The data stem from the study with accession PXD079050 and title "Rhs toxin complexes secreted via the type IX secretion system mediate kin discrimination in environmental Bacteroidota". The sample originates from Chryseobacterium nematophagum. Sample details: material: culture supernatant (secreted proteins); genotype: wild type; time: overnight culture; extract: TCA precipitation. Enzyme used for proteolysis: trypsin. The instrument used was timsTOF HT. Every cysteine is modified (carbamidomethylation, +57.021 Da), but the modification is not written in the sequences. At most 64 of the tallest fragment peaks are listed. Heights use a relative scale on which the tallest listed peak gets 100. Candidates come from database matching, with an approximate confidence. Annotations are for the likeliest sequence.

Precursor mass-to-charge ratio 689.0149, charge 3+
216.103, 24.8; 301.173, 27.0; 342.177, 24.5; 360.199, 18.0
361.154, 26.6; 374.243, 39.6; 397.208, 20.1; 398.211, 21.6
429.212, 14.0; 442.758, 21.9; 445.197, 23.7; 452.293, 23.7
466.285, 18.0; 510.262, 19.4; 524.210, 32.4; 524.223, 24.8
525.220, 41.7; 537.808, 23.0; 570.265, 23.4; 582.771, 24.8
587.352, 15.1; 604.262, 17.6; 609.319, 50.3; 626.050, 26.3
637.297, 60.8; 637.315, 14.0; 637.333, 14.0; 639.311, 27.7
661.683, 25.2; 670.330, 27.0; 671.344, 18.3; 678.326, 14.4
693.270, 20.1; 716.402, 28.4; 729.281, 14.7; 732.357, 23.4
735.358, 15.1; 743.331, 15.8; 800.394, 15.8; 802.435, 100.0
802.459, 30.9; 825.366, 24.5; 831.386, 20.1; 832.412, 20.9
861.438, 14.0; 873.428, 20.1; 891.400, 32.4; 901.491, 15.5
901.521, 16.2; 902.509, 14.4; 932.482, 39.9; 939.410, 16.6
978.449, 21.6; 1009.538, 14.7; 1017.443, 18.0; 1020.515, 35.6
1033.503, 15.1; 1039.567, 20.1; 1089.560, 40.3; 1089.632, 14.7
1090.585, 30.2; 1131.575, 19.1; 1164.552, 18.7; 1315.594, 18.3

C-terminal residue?
Lysine, i.e. K.

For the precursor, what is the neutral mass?
It comes to 2064.023 Da, via (m/z − 1.00728) × 3.

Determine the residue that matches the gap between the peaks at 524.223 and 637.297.
Between the peaks lies a gap of 113.074, matching leucine or isoleucine (L/I), for which the residue mass is 113.084.

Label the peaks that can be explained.
y3 at 374.24, y5 at 587.35, y7 at 802.44, y8 at 901.52, y10 at 1089.56, b3 at 361.15, b4 at 524.22, b5 at 637.30, b9 at 1033.50, b10 at 1164.55, int. QNV at 342.18, int. PIEG at 397.21, int. VSQN at 429.21

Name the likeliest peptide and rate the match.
{"M(ox)VNYIPIEGMVSQNVLNK": "very strong"}